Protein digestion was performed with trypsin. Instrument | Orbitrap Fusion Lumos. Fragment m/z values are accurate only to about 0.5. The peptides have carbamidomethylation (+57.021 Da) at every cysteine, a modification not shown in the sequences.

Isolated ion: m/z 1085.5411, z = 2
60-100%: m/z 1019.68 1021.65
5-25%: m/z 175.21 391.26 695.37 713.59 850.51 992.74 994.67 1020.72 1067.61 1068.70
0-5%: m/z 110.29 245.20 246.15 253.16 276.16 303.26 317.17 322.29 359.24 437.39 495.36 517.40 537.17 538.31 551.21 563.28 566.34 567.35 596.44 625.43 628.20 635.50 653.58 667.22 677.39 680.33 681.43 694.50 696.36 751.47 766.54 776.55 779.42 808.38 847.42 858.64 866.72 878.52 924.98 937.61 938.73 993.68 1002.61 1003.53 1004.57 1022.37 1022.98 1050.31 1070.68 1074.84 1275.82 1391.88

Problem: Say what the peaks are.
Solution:
110.29  immonium H
175.21  y(1)
317.17  y(3)
322.29  b(3)
437.39  b(4)
517.40  y(5)
538.31  a(5)
566.34  b(5)
680.33  b(6)
681.43  b(6) M+1
713.59  y(7)
751.47  a(7)
779.42  b(7)
850.51  y(8) or a(8)
878.52  b(8)
924.98  y(16)^2
937.61  y(9)
938.73  y(9) M+1
1050.31  y(18)^2
1391.88  y(12)

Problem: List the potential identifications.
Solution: ALHDENVVW(+31.99)HSHPVTVAAR
Probability correct: 90%

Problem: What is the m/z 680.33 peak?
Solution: The ion observed at m/z 680.33 is b(6). It represents the first 6 residues (ALHDEN), charge 1+.

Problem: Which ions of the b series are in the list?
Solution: b3, b4, b5, b6, b7 and b8.

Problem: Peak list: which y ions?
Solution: y1, y3, y5, y7, y9, y12, y16 and y18.